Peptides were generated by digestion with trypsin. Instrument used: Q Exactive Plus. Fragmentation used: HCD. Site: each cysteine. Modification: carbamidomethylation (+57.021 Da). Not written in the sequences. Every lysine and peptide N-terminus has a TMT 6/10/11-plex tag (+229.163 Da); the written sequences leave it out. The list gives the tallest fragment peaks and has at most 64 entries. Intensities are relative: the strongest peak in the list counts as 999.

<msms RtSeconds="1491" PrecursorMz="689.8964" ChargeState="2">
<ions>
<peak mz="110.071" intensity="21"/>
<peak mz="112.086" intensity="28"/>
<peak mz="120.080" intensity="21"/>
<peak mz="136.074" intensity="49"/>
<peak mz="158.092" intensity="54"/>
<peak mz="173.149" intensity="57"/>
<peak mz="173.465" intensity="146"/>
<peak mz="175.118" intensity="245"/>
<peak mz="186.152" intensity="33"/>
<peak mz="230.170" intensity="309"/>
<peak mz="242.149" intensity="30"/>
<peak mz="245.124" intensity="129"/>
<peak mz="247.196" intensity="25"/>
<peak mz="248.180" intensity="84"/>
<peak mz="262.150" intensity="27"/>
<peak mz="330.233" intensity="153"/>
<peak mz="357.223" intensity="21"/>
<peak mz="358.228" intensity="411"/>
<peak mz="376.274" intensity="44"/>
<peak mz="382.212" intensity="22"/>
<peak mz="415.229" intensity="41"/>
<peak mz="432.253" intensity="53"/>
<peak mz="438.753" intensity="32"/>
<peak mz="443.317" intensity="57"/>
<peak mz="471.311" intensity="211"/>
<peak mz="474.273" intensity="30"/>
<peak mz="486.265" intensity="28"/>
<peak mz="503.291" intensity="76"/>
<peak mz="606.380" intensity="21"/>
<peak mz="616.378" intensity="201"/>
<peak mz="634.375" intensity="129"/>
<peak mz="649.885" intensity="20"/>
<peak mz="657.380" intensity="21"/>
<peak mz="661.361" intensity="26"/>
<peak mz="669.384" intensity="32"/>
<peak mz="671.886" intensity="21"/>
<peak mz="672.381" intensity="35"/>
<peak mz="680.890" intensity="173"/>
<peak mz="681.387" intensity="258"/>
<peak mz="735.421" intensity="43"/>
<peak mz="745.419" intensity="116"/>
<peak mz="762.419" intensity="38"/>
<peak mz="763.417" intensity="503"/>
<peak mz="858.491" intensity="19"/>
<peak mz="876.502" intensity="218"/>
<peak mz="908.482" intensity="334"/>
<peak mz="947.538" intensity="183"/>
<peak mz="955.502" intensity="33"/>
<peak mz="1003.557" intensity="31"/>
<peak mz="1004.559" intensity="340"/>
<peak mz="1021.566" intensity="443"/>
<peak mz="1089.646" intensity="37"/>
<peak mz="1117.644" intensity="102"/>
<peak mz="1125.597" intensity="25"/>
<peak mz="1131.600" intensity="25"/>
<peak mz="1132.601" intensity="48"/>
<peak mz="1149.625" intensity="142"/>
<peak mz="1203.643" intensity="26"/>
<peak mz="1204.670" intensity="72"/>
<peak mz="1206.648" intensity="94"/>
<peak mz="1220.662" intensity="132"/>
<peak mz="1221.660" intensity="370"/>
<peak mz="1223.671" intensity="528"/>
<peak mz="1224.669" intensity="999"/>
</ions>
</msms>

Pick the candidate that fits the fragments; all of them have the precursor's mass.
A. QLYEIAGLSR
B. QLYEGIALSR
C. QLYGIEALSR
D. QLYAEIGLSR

The answer is QLYEIAGLSR, option A. How many b and y ions match? 17 for A, 13 for B, 11 for C and 13 for D.

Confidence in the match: 0.99
Marked peaks:
| m/z | ion |
|---|---|
| 112.086 | Imm-R-NH3 |
| 136.074 | Imm-Y |
| 158.092 | y1-NH3 |
| 175.118 | y1 |
| 230.170 | cleaved tag |
| 242.149 | internal IAG |
| 245.124 | y2-NH3 |
| 262.150 | y2 |
| 330.233 | a1 |
| 357.223 | y3-H2O |
| 358.228 | b1 |
| 415.229 | y4-NH3 |
| 432.253 | y4 |
| 443.317 | a2 |
| 471.311 | b2 |
| 486.265 | y5-NH3 |
| 503.291 | y5 |
| 606.380 | a3 |
| 616.378 | y6 |
| 634.375 | b3 |
| 680.890 | parent-H2O++ |
| 681.387 | parent-NH3++ |
| 735.421 | a4 |
| 745.419 | y7 |
| 763.417 | b4 |
| 858.491 | b5-H2O |
| 876.502 | b5 |
| 908.482 | y8 |
| 947.538 | b6 |
| 1003.557 | y9-H2O |
| 1004.559 | b7 |
| 1021.566 | y9 |
| 1089.646 | a8 |
| 1117.644 | b8 |
| 1204.670 | b9 |